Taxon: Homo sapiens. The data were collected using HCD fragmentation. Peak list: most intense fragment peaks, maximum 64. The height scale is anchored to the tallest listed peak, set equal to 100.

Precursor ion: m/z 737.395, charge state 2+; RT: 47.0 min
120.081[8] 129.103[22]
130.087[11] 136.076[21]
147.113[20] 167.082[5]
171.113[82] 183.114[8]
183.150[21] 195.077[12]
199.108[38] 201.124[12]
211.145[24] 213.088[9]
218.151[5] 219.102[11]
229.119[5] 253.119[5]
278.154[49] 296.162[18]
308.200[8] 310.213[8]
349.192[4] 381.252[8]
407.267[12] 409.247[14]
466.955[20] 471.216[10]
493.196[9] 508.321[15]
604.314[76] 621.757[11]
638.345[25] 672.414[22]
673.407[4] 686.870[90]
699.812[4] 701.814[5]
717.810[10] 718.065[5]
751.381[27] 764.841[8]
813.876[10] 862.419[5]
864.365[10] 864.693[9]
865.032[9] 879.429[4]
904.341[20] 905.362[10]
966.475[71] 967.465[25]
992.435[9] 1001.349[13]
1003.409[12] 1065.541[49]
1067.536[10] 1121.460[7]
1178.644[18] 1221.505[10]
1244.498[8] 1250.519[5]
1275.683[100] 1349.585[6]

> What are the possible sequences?
TPPIVSQFPGTMAK
Match probability: 99%

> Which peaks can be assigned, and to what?
147.113: y1
218.151: y2
349.192: y3
604.314: y6
751.381: y7
966.475: y9
1065.541: y10
1275.683: y12
638.345: y12 2+
686.870: y13 2+
199.108: b2
296.162: b3
409.247: b4
508.321: b5
129.103: y1-H2O
130.087: y1-NH3
201.124: y2-NH3
862.419: y8-NH3
278.154: b3-H2O
171.113: a2
381.252: a4
183.150: PI-CO internal
211.145: PI internal
308.200: PPI internal
310.213: PIV internal
407.267: PPIV internal
120.081: F immonium